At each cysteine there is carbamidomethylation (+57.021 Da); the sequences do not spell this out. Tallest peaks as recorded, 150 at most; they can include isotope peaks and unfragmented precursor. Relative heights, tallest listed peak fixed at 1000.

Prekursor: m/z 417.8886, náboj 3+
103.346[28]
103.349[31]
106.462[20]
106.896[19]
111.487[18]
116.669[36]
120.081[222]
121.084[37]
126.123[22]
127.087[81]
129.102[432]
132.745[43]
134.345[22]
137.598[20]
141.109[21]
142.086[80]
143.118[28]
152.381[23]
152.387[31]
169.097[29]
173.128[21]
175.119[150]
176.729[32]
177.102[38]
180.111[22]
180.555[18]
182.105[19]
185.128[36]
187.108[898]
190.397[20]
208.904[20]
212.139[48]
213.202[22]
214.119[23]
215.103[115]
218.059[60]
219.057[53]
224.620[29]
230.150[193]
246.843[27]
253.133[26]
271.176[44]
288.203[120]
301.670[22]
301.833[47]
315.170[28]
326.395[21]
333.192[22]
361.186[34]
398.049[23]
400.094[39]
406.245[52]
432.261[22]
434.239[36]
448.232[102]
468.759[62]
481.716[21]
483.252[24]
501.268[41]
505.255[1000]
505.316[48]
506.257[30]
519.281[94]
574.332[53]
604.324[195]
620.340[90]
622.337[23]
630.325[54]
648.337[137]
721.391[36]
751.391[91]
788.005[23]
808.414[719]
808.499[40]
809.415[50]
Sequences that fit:
- DVTKGFVGCIR: confident
Share of listed intensity explained: 72% | Backbone bonds with an ion: 9 of 10 | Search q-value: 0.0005 | Protein match: Contactin-associated protein-like 2 (Cntnap2, A0A2B4SVV2) | Taxon: Stylophora pistillata | Neutral mass: 1250.644 Da | Stretches of unproven order: D1-V2
Matched peaks: 120.081 (F immonium) | 121.084 (F immonium iso1) | 175.119 (y1) | 187.108 (a2) | 212.139 (int(TK-H2O)) | 215.103 (b2) | 218.059 (int(GC)) | 224.620 (y3(2+)) | 230.150 (int(TK)) | 253.133 (y4(2+)) | 271.176 (y2-NH3) | 288.203 (y2) | 333.192 (int(KGF)) | 361.186 (int(GFVG)) | 432.261 (int(KGFV)) | 434.239 (int(TKGF)) | 448.232 (y3) | 468.759 (y8(2+)) | 483.252 (b5-H2O) | 501.268 (b5) | 505.255 (y4) | 506.257 (y4 iso1) | 519.281 (y9(2+)) | 604.324 (y5) | 620.340 (a6) | 630.325 (b6-H2O) | 648.337 (b6) | 751.391 (y6) | 808.414 (y7) | 809.415 (y7 iso1)

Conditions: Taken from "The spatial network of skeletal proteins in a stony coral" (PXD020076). Source organism: Stylophora pistillata. Recorded for this sample: material: skeleton (cleaned skeletal powder); treatment: BS3 cross-linking; extract: EDTA-soluble skeletal organic matrix. The digestion used trypsin. Instrument used: Q Exactive HF.